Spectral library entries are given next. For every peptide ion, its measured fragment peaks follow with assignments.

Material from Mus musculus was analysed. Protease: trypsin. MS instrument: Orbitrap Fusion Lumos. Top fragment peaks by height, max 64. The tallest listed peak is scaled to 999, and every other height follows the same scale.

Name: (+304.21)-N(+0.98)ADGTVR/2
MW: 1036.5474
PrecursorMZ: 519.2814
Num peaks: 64
110.071 34
112.087 38 Imm-R-NH3
116.071 34
136.076 32
142.097 33
149.045 88
158.092 88 y1-NH3
167.055 124
175.119 508 y1
230.170 97
239.095 45
240.134 46
256.093 26
257.161 97 y2-NH3
274.187 48 y2
281.051 41
299.062 506
305.214 67 cleaved tag
323.225 55
327.130 32
344.976 142
359.028 80
376.193 27
388.230 52
414.246 69 y4-H2O
415.037 33
415.230 50 y4-NH3
420.241 215 b1
426.198 26
432.256 999 y4
451.320 39
491.278 56 b2
530.257 31 y5-NH3
547.283 36 y5
574.294 41
600.310 42 y6-H2O
601.294 43 y6-NH3
606.305 125 b3
618.320 833 y6
644.300 30
663.326 82 b4
687.341 50
715.337 37
716.321 37
720.347 29
733.347 81
736.380 34 a5
746.363 72 b5-H2O
764.374 107 b5
790.367 27
808.391 33
863.406 33
864.412 33
865.411 87
877.420 61
877.472 104
878.417 68
879.427 84
879.480 77
880.427 317
880.481 90
881.485 324
882.434 450
1037.608 132
Conf.: firm

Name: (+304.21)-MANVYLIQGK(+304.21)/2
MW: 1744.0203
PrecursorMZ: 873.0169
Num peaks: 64
110.071 116
120.081 63
136.075 172 Imm-Y
155.081 32
158.092 31 internal-AN-CO
173.149 39
175.119 131
175.156 30
183.149 32
186.087 86 internal-AN
186.124 38 internal-NV-CO
214.118 40 internal-NV
230.170 421
232.177 58
248.194 37
249.159 49 internal-YL-CO
263.139 37 internal-VY
277.154 52 internal-YL
279.178 33
285.155 81 internal-ANV
305.214 428 cleaved tag
315.166 48
317.128 28
323.225 95
362.235 34
376.251 27
376.288 50
377.181 81 internal-NVY
388.287 90
390.210 57
404.282 38
408.260 247 a1
418.297 42
436.254 633 b1
448.219 30 internal-ANVY
451.319 222 y1
460.287 32
461.304 60
465.253 28
479.297 57 a2
507.292 311 b2
508.341 439 y2
560.372 59
561.300 83
593.339 111 a3
618.389 36 y3-H2O
619.373 106 y3-NH3
621.334 999 b3
636.400 256 y3
692.408 310 a4
720.402 755 b4
749.483 166 y4
855.471 170 a5
862.566 106 y5
883.465 685 b5
968.555 67 a6
996.548 427 b6
1025.629 65 y6
1109.632 102 b7
1237.694 42 b8
1342.721 30
1572.870 28
1586.896 50
1589.896 56
Conf.: firm

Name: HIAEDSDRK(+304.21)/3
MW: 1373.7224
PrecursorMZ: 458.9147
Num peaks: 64
110.071 999 Imm-H
138.066 64
173.092 19 internal-AE-CO
175.119 63
178.134 295
185.128 20 internal-IA
201.087 26 internal-AE
206.129 60
221.084 21
223.155 868 a2
225.043 36
230.170 34
239.095 25
251.150 224 b2
297.201 28
299.062 28
304.177 91 b3-H2O
305.215 92 cleaved tag
316.114 23 internal-AED
323.225 23
367.209 23
377.178 70
388.288 53
435.278 20
436.276 34
451.231 18 b4
451.320 83 y1
452.304 28
453.303 106
492.205 22
566.257 23 b5
590.395 46 y2-NH3
607.421 92 y2
637.339 24
638.336 27
652.354 34
654.363 51
655.362 179
674.274 36
683.358 28
692.285 242
705.421 18 y3-NH3
753.362 18
770.388 53
787.356 25
805.368 137
809.481 109 y4
877.399 18
881.412 18
895.423 44
899.431 35
924.508 43 y5
952.443 139
965.453 34
967.460 95
969.469 143
970.467 502
998.463 48
1008.506 18
1065.528 103
1083.552 477
1111.547 38
1124.587 252 y7
1237.671 149 y8
Conf.: firm

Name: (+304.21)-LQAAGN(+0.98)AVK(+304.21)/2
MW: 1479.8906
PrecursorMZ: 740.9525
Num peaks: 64
110.071 169
116.070 68
148.827 67
148.837 98
148.847 150
148.856 498
148.877 386
148.887 223
148.898 141
148.907 111
158.092 119
173.149 101
175.119 445
175.156 107
178.166 78
181.580 100
230.170 706
232.177 161
242.150 150
244.093 91 internal-AGN(+0.98)
248.194 98
290.146 139
293.196 68
305.214 999 cleaved tag
323.226 79
388.288 426
390.303 557 a1
394.254 73
418.298 963 b1
420.242 112
451.320 825 y1
518.362 79 a2
537.276 67
546.357 823 b2
548.373 812
550.388 315 y2
589.400 121 a3
617.394 568 b3
621.425 955 y3
635.346 71
660.436 77 a4
688.431 344 b4
718.372 194
719.377 229
736.452 154 y4
745.452 166 b5
762.397 165
778.413 79
793.473 228 y5
860.479 532 b6
864.510 244 y6
931.515 220 b7
932.540 97
933.539 184
935.548 95 y7
1030.585 70 b8
1046.582 77 y8-NH3
1061.530 232
1176.691 111
1307.761 93
1321.764 85
1323.638 497
1325.780 862
1326.663 80
Conf.: firm

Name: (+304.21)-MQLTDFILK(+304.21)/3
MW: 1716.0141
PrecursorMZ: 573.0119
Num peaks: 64
110.071 31
120.081 599 Imm-F
136.076 182
159.091 29
175.119 30
197.128 49
199.071 33 internal-TD-H2O
199.180 28
217.082 54 internal-TD
229.118 31
230.170 124
231.061 34
233.165 53
235.108 52
273.072 33
305.214 142 cleaved tag
312.155 89
340.150 79
372.208 28
388.288 55
389.102 28
390.304 39
406.262 69
408.260 28 a1
418.299 180
436.255 249 b1
446.272 28
450.318 40
451.320 999 y1
453.282 38
469.193 42
501.336 27
519.346 175
531.383 77
536.319 30 a2
559.357 41
563.401 35
564.314 653 b2
564.404 855 y2
582.361 211
590.384 62
602.420 27
647.405 179
649.403 34 a3
659.441 28
672.442 31
677.398 274 b3
677.488 139 y3
686.461 31
695.444 45
719.426 135
760.435 127 b4-H2O
778.445 145 b4
821.480 38
848.468 61
849.471 63
850.474 107
875.460 69 b5-H2O
875.516 251
892.470 30
893.472 946 b5
1012.545 92 a6
1022.585 50
1040.540 228 b6
Conf.: firm